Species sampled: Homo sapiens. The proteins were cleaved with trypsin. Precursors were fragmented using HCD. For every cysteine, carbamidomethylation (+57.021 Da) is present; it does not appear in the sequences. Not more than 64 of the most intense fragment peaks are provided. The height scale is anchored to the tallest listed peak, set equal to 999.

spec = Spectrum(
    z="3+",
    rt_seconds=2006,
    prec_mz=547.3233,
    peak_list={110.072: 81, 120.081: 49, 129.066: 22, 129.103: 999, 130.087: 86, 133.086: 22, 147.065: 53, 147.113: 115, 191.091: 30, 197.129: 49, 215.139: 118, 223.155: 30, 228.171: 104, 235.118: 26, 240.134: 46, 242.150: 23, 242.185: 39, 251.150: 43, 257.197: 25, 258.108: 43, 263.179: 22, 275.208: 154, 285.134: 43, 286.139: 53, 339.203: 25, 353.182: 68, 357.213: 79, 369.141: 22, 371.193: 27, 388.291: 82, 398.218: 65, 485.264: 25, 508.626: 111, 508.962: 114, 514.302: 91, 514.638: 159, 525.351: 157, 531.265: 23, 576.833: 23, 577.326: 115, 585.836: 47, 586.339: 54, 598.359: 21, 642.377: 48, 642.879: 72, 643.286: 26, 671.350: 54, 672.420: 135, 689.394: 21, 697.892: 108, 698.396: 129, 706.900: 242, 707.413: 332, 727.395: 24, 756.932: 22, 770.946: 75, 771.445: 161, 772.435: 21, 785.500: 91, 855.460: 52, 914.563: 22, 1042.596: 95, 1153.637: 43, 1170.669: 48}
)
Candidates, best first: {"VKEIQEQLFHIKK": "99%"}
Mods: none
Mass error: +1.4 ppm
Share of listed intensity explained: 75%
From protein: Protein associated with UVRAG as autophagy enhancer (RUBCNL, Q9H714)
Protein positions: 522-534
Species: Homo sapiens
Observed mass: 1638.948 Da
Order taken from the database: none
Explained peaks:
- 147.11: y(1)
- 275.21: y(2)
- 388.29: y(3)
- 525.35: y(4)
- 263.18: y(4)^2
- 672.42: y(5)
- 785.50: y(6)
- 1042.60: y(8)
- 1170.67: y(9)
- 585.84: y(9)^2
- 642.38: y(10)^2
- 706.90: y(11)^2
- 770.95: y(12)^2
- 514.30: y(12)^3
- 228.17: b(2)
- 357.21: b(3)
- 598.36: b(5)
- 727.40: b(6)
- 855.46: b(7)
- 129.10: y(1)-H2O
- 130.09: y(1)-NH3
- 257.20: y(2)-H2O
- 1153.64: y(9)-NH3
- 576.83: y(9)-H2O^2
- 577.33: y(9)-NH3^2
- 697.89: y(11)-H2O^2
- 339.20: b(3)-H2O
- 223.16: internal HI-CO
- 242.15: internal IQ
- 242.19: internal IK
- 251.15: internal HI
- 258.11: internal QE
- 285.13: internal FH
- 353.18: internal EIQ-H2O
- 371.19: internal EIQ
- 398.22: internal LFH
- 110.07: immonium H
- 120.08: immonium F
- 514.64: y(12)^3 isotope
- 586.34: y(9)^2 isotope
- 642.88: y(10)^2 isotope
- 698.40: y(11)-H2O^2 isotope